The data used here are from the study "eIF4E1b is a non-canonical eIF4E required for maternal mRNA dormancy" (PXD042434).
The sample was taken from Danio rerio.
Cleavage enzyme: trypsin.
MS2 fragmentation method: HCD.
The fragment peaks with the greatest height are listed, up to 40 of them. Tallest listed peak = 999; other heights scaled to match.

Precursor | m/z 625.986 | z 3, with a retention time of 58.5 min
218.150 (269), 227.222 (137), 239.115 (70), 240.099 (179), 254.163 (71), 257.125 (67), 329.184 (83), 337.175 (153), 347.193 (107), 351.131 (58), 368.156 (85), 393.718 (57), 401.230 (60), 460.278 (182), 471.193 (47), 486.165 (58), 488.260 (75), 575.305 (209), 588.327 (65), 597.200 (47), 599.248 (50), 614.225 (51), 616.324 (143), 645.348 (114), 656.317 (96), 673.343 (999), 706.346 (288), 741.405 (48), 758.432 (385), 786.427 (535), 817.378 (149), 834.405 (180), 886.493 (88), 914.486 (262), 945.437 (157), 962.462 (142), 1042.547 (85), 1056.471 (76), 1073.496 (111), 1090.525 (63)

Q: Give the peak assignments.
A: 218.150 is y2, 347.193 is y3, 460.278 is y4, 575.305 is y5, 706.346 is y6, 834.405 is y7, 962.462 is y8, 1090.525 is y9, 254.163 is b2, 401.230 is b3, 488.260 is b4, 616.324 is b5, 673.343 is b6, 337.175 is b6^2+, 786.427 is b7, 393.718 is b7^2+, 914.486 is b8, 1042.547 is b9, 329.184 is y3-H2O, 817.378 is y7-NH3, 945.437 is y8-NH3, 1073.496 is y9-NH3, 656.317 is b6-NH3, 588.327 is a5, 645.348 is a6, 758.432 is a7, 886.493 is a8, 257.125 is QQ internal

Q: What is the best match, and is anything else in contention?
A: RPFSQGLQQQMDLEAK (99%)

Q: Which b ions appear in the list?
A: b2, b3, b4, b5, b6, b7, b8 and b9.

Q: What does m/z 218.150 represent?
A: The signal at m/z 218.150 is annotated y2: the last 2 residues (AK), charge 1+.